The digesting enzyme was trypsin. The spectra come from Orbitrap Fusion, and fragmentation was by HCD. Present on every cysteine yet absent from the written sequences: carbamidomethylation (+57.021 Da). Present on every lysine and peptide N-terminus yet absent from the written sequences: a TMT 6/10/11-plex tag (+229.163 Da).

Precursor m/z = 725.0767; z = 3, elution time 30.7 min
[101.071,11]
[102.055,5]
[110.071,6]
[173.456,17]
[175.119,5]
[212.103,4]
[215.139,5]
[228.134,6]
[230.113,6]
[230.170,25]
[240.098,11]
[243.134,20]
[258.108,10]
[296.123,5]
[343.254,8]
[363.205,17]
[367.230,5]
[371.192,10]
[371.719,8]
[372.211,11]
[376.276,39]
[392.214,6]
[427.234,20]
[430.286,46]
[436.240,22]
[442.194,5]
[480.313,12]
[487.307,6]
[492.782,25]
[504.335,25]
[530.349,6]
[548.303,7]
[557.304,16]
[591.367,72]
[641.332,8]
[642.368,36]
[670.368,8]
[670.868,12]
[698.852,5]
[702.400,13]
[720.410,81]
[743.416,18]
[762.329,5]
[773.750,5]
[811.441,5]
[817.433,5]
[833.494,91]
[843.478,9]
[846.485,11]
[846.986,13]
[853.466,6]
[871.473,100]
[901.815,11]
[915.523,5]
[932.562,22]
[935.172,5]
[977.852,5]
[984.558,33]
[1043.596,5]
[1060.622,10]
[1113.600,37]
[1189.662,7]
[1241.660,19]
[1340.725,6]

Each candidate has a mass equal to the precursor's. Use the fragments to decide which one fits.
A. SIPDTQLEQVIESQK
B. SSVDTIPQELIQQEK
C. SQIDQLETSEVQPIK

Result: A, SIPDTQLEQVIESQK.

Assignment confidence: very strong
Fragment annotation: {"y1": 376.276, "y2": 504.335, "y3": 591.367, "y4": 720.410, "y5": 833.494, "y6": 932.562, "y7": 1060.622, "y8": 1189.662, "b2": 430.286, "b4": 642.368, "b5": 743.416, "b6": 871.473, "b7": 984.558, "b8": 1113.600, "b9": 1241.660, "b10": 1340.725, "y2-NH3": 487.307, "y4-H2O": 702.400, "y7-NH3": 1043.596, "b6-H2O": 853.466, "a6": 843.478, "internal TQ-H2O": 212.103, "internal LE-CO": 215.139, "internal QV": 228.134, "internal TQ": 230.113, "internal EQ-H2O": 240.098, "internal LE": 243.134, "internal EQ": 258.108, "internal QLE": 371.192, "internal PDTQ": 442.194, "imm(Q)": 101.071, "imm(E)": 102.055, "intact tag": 230.170}